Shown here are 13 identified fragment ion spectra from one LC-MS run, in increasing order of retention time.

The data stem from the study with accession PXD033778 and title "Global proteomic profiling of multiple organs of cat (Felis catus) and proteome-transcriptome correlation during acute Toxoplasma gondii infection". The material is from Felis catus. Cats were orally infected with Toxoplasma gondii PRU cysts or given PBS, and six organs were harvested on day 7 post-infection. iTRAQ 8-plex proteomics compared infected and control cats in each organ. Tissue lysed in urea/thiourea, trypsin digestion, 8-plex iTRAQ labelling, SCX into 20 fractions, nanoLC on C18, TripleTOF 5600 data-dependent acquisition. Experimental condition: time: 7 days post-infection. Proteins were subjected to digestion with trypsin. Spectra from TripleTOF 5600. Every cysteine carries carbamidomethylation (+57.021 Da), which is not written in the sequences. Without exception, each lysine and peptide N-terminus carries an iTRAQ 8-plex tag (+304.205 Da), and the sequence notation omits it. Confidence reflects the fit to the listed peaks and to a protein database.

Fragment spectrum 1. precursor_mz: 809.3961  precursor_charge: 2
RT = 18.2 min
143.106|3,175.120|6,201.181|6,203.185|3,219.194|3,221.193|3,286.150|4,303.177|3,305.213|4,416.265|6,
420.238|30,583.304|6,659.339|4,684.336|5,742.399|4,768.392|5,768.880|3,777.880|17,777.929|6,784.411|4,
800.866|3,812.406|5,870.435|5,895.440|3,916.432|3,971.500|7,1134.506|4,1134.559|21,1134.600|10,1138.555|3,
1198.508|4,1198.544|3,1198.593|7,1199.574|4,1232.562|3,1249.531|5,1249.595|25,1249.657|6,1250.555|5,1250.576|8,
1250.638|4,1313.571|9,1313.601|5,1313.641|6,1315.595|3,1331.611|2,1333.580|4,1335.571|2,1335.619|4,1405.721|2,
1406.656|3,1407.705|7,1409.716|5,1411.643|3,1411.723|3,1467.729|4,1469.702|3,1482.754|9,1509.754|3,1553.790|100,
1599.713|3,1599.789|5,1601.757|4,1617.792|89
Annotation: {"y1": 175.120, "y2-NH3": 286.150, "y2": 303.177, "cleaved tag": 305.213, "y3": 416.265, "b1": 420.238, "b2": 583.304, "y5": 659.339, "a4": 784.411, "b4": 812.406, "y7-CH4SO": 870.435, "b5-CH4SO": 895.440, "y7-H2O": 916.432, "y9": 1198.544, "b8": 1315.595}
Peptide call: DYTQM[+15.9949]NELQR (good, 90%)
Modifications: oxidation on M5
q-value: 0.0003
Measured neutral mass: 1616.778 Da
Stretches of unproven order: T3-Q4, N6-E7

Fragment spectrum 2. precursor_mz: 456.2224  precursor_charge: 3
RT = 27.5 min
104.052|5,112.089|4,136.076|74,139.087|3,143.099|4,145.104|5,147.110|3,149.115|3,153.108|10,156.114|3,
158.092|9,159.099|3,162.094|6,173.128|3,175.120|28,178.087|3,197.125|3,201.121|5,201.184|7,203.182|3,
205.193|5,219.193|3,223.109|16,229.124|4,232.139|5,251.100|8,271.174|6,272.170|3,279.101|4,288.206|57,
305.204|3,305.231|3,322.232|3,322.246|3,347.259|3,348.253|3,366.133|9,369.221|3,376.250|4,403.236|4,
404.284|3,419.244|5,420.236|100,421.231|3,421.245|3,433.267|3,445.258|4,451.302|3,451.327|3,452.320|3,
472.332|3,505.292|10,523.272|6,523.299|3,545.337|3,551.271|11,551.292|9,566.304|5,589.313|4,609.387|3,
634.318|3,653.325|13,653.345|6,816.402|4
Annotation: {"Imm-M": 104.052, "Imm-R-NH3": 112.089, "Imm-Y": 136.076, "y1-NH3": 158.092, "y1": 175.120, "y2-NH3": 271.174, "int YD": 279.101, "y2": 288.206, "int SYD": 366.133, "y3": 403.236, "b1": 420.236, "a2": 523.299, "b2": 551.271, "y4": 566.304, "y5": 653.325, "y6": 816.402}
Peptide call: DMYSYDIR (firm, 99%)
Modifications: only the fixed ones
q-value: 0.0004
Measured neutral mass: 1365.645 Da
Stretches of unproven order: none

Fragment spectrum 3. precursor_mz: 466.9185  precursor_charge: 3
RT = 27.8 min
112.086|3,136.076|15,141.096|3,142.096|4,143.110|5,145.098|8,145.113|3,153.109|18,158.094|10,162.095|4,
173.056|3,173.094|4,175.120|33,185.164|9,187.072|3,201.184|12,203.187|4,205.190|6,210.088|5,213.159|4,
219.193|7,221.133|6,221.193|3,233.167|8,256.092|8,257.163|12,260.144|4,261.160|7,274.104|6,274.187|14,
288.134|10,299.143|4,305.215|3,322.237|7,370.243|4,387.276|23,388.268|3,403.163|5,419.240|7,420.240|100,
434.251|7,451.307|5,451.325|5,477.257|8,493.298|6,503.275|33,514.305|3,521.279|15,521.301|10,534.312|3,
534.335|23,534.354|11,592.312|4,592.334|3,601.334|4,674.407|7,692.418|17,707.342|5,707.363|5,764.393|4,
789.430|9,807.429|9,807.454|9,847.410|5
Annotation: {"Imm-R-NH3": 112.086, "int TA-CO": 145.098, "y1-NH3": 158.094, "int DG": 173.056, "int TA": 173.094, "y1": 175.120, "int LV-CO": 185.164, "int AD": 187.072, "int LV": 213.159, "int FL-CO": 233.167, "int DGT-H2O": 256.092, "y2-NH3": 257.163, "int FL": 261.160, "int DGT": 274.104, "y2": 274.187, "cleaved tag": 305.215, "y3-NH3": 370.243, "y3": 387.276, "b1": 420.240, "a2": 493.298, "b2-H2O": 503.275, "b2": 521.279, "y4": 534.335, "b3": 592.334, "y6-H2O": 674.407, "y6": 692.418, "b4": 707.342, "y7-H2O": 789.430, "y7": 807.429, "b6-H2O": 847.410}
Peptide call: DTADGTFLVR (firm, 99%)
Modifications: only the fixed ones
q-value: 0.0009
Measured neutral mass: 1397.734 Da
Stretches of unproven order: G5-T6

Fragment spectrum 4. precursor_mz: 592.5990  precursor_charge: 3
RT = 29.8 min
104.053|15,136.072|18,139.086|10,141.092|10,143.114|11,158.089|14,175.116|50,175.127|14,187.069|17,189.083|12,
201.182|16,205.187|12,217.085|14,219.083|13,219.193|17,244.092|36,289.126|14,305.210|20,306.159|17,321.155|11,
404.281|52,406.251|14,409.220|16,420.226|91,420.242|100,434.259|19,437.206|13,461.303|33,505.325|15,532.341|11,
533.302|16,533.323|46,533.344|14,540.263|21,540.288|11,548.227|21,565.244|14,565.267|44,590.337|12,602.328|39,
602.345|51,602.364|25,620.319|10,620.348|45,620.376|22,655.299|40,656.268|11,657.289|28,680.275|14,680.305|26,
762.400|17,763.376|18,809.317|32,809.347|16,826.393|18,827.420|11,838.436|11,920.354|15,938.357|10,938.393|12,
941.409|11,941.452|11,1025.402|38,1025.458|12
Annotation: {"Imm-M": 104.053, "y1": 175.116, "cleaved tag": 305.210, "y2": 306.159, "b1": 420.242, "y3": 437.206, "a2": 505.325, "b2": 533.323, "y4-NH3": 548.227, "y4": 565.267, "b3-H2O": 602.345, "b3": 620.348, "y5": 680.275, "y6": 809.317, "b5": 838.436, "y7-H2O": 920.354, "y7": 938.357, "y8": 1025.402}
Peptide call: DLSMSEEDQMMR (firm, 99%)
Modifications: only the fixed ones
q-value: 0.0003
Measured neutral mass: 1774.775 Da
Stretches of unproven order: none

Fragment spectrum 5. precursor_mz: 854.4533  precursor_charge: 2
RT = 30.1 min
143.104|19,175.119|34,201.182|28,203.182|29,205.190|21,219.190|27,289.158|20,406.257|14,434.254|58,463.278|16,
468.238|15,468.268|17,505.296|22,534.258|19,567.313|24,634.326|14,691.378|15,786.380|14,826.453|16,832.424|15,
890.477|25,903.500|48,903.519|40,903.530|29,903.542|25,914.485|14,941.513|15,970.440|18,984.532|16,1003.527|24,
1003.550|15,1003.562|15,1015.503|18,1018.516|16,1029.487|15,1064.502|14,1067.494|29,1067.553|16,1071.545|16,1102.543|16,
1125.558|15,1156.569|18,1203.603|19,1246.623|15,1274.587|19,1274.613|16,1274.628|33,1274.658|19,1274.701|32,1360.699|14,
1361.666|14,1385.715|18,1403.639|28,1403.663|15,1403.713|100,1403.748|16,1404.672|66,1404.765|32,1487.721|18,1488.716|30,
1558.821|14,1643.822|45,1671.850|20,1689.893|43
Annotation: {"y1": 175.119, "a1": 406.257, "b1": 434.254, "b2": 505.296, "y7": 914.485, "y8": 1015.503, "y9": 1102.543, "b8": 1156.569, "y10": 1203.603, "y11": 1274.628}
Peptide call: EATSTFTNITYR (firm, 99%)
Modifications: only the fixed ones
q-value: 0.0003
Measured neutral mass: 1706.892 Da
Stretches of unproven order: F6-N8, I9-Y11

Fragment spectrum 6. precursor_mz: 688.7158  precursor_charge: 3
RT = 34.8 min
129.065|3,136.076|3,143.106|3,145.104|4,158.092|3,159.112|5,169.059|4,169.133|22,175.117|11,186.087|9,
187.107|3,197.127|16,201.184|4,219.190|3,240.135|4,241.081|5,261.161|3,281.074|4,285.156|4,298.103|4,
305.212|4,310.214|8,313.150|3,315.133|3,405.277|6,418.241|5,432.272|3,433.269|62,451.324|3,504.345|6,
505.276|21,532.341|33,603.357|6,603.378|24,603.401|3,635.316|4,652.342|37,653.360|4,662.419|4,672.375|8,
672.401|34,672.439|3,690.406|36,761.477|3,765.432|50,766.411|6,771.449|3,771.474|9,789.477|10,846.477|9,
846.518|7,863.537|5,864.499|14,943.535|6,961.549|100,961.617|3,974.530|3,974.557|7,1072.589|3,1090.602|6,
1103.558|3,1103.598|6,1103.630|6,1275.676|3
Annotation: {"y1-NH3": 158.092, "int SV-CO": 159.112, "int PV-CO": 169.133, "y1": 175.117, "int GQ": 186.087, "int SV": 187.107, "int PV": 197.127, "int LF": 261.161, "int VGQ": 285.156, "cleaved tag": 305.212, "int PVL": 310.214, "int GQE": 315.133, "a1": 405.277, "y4": 418.241, "b1": 433.269, "a2": 504.345, "y5": 505.276, "b2": 532.341, "b3": 603.378, "y6-NH3": 635.316, "y6": 652.342, "a4": 662.419, "b4-H2O": 672.401, "b4": 690.406, "y7": 765.432, "b5-H2O": 771.474, "b5": 789.477, "y8-H2O": 846.477, "y8": 864.499, "y9-H2O": 943.535, "y9": 961.549, "b7": 974.557, "y10-H2O": 1072.589, "y10": 1090.602, "b8": 1103.598, "y12": 1275.676}
Peptide call: QVASVGQEPVLFSGSVR (firm, 99%)
Modifications: only the fixed ones
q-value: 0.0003
Measured neutral mass: 2063.126 Da
Stretches of unproven order: G6-Q7, G14-V16

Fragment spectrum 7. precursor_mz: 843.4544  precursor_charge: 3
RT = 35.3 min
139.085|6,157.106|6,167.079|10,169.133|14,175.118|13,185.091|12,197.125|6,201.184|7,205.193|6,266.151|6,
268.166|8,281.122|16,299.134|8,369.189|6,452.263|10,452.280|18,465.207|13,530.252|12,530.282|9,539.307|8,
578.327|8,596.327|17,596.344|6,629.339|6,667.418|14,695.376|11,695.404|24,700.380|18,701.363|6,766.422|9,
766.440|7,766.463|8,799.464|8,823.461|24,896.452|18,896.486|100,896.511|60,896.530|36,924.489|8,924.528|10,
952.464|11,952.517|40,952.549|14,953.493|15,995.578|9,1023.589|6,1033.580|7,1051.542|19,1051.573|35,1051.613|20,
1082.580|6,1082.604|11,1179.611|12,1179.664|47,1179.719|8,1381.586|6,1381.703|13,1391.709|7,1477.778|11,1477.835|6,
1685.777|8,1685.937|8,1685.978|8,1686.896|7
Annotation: {"y1": 175.118, "int PS": 185.091, "int PVA": 268.166, "int PSN": 299.134, "y4-NH3": 369.189, "b1": 452.280, "b2": 539.307, "b3-H2O": 578.327, "b3": 596.327, "y7": 629.339, "b4": 695.404, "y8": 700.380, "b5": 766.440, "b6": 823.461, "y10": 896.486, "b7": 952.517, "y11": 995.578, "b8-H2O": 1033.580, "b8": 1051.573, "y12": 1082.604, "y13": 1179.664, "y16": 1477.778}
Peptide call: FSGVAGEVPSNPSVPVAVGSGPGR (firm, 99%)
Modifications: only the fixed ones
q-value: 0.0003
Measured neutral mass: 2527.341 Da
Stretches of unproven order: P9-N11, P15-V16, V18-G23

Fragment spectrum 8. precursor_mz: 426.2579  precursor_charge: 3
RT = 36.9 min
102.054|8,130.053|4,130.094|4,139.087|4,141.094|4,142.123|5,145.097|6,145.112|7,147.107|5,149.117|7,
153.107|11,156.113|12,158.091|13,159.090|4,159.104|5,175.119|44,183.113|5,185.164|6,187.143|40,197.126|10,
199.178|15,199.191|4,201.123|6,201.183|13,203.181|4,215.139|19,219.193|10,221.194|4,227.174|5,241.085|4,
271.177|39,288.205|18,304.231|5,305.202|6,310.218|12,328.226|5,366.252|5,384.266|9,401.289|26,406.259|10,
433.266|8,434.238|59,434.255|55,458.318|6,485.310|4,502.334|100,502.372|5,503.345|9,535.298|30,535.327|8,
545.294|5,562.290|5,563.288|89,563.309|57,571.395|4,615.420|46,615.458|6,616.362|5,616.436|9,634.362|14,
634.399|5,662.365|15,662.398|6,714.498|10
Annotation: {"Imm-E": 102.054, "y1-NH3": 158.091, "y1": 175.119, "int IT-CO": 187.143, "int IT": 215.139, "int LI": 227.174, "y2-NH3": 271.177, "y2": 288.205, "int ITL": 328.226, "y3-NH3": 384.266, "y3": 401.289, "a1": 406.259, "b1": 434.255, "y4-NH3": 485.310, "y4": 502.334, "a2": 535.298, "b2-H2O": 545.294, "b2": 563.288, "y5": 615.420, "a3": 634.362, "b3": 662.365, "y6": 714.498}
Peptide call: EEVITLIR (firm, 99%)
Modifications: only the fixed ones
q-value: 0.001
Measured neutral mass: 1275.752 Da
Stretches of unproven order: none

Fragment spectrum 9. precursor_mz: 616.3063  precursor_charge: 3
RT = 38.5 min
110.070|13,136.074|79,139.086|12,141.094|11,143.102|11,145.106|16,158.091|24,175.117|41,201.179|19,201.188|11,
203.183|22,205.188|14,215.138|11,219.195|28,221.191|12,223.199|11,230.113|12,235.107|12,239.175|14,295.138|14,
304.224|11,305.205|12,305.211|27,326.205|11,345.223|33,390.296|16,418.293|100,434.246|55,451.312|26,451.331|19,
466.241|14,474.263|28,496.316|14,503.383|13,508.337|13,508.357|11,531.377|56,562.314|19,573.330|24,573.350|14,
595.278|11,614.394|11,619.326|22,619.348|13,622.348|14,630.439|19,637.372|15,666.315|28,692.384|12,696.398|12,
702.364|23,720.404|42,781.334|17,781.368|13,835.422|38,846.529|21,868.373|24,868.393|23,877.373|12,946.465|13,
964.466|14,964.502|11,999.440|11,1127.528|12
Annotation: {"Imm-Y": 136.074, "y1-NH3": 158.091, "y1": 175.117, "cleaved tag": 305.211, "y3": 345.223, "b1": 434.246, "y4": 474.263, "b2": 562.314, "y5": 573.330, "b3": 619.326, "b4-H2O": 702.364, "y6": 720.404, "y7": 835.422, "y8-H2O": 946.465, "y8": 964.466, "b7": 1127.528}
Peptide call: EQGTYEDFVEGLR (firm, 99%)
Modifications: only the fixed ones
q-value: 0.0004
Measured neutral mass: 1845.897 Da
Stretches of unproven order: T4-Y5, G11-L12

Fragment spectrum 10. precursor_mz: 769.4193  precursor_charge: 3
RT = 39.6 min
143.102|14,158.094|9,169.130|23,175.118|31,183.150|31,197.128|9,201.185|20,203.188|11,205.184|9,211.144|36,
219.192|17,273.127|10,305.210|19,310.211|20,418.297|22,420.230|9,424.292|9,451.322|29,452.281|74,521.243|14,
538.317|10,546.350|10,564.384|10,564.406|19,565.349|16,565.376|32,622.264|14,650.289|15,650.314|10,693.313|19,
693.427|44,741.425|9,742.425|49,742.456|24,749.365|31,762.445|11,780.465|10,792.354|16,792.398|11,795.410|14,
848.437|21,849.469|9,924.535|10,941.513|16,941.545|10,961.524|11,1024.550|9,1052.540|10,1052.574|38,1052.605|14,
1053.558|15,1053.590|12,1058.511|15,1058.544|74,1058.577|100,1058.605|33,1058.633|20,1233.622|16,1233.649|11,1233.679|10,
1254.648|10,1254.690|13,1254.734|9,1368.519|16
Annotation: {"y1-NH3": 158.094, "y1": 175.118, "int VPL": 310.211, "a1": 424.292, "b1": 452.281, "y4": 521.243, "b2": 565.376, "y5": 650.289, "b3": 693.427, "y6": 749.365, "b4-H2O": 762.445, "b4": 780.465, "y7": 848.437, "b5-H2O": 849.469, "y8": 961.524, "b7": 1052.574, "y9": 1058.577, "y11": 1254.690}
Peptide call: FIQSSGQPVPLVVESCVR (firm, 99%)
Modifications: only the fixed ones
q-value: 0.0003
Measured neutral mass: 2305.236 Da
Stretches of unproven order: S5-Q7, P8-V9, S15-V17

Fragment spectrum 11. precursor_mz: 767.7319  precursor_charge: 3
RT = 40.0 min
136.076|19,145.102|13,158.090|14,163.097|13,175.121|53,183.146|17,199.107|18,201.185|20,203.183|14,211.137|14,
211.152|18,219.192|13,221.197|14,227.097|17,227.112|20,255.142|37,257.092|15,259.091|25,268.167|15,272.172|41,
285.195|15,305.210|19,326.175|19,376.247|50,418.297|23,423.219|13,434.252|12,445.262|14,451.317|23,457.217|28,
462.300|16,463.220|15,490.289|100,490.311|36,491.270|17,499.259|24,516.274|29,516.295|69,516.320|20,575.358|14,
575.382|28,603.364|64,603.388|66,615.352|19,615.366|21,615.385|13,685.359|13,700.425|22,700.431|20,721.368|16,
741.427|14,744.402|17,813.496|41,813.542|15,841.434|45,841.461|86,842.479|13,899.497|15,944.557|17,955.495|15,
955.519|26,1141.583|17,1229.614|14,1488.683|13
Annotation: {"y1-NH3": 158.090, "y1": 175.121, "y2-NH3": 255.142, "y2": 272.172, "b1": 376.247, "a2": 462.300, "b2": 490.289, "y4-NH3": 499.259, "y4": 516.295, "a3": 575.382, "b3": 603.388, "y5": 615.366, "b4": 700.431, "y6": 744.402, "y7": 841.461, "b6": 944.557, "y8": 955.495, "y10": 1141.583, "y13": 1488.683}
Peptide call: ANIPIMDTGENPEVPFPR (firm, 99%)
Modifications: only the fixed ones
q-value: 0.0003
Measured neutral mass: 2300.174 Da
Stretches of unproven order: D7-T8, G9-E10, P15-F16

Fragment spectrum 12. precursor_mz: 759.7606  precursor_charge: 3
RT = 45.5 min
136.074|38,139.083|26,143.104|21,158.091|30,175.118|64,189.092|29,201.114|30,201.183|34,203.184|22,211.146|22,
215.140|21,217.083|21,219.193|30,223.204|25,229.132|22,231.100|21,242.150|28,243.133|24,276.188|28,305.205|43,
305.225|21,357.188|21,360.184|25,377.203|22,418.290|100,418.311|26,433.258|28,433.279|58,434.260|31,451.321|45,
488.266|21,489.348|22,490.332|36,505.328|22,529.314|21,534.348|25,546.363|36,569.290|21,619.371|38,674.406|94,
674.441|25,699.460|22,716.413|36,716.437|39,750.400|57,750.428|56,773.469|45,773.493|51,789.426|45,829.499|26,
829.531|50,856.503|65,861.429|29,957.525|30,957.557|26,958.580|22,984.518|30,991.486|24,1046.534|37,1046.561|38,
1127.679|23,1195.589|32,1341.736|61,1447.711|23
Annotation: {"y1-NH3": 158.091, "y1": 175.118, "y2-NH3": 229.132, "b1": 433.279, "b2": 546.363, "b3": 674.406, "b4": 773.493, "y9-CH4SO": 984.518, "y8": 991.486, "y10": 1195.589, "y12-CH4SO": 1341.736}
Peptide call: QLQVVPLFGDM[+15.9949]QIELAR (good, 90%)
Modifications: oxidation on M11
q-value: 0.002
Measured neutral mass: 2276.260 Da
Stretches of unproven order: V5-L7, F8-G9, D10-A16

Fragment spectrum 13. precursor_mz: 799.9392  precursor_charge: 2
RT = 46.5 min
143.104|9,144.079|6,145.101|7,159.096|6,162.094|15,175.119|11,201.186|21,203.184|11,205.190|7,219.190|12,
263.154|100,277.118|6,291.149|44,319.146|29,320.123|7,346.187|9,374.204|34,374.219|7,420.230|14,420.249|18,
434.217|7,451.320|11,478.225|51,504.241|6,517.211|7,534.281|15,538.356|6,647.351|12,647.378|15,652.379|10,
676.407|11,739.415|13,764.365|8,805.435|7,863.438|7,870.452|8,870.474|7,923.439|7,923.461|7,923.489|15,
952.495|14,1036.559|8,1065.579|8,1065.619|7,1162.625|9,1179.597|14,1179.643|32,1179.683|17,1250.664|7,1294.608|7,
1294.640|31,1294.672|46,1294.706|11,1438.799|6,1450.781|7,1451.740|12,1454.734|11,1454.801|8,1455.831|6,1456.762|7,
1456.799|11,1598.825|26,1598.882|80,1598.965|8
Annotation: {"y1": 175.119, "b2": 534.281, "b3": 647.378, "y6": 676.407, "y7": 805.435, "b5": 923.489, "y8": 952.495, "b6": 1036.559, "y9": 1065.579, "y10-NH3": 1162.625, "y10": 1179.643}
Peptide call: DNLFEIITSSR (good, 90%)
Modifications: only the fixed ones
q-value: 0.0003
Measured neutral mass: 1597.864 Da
Stretches of unproven order: I7-S10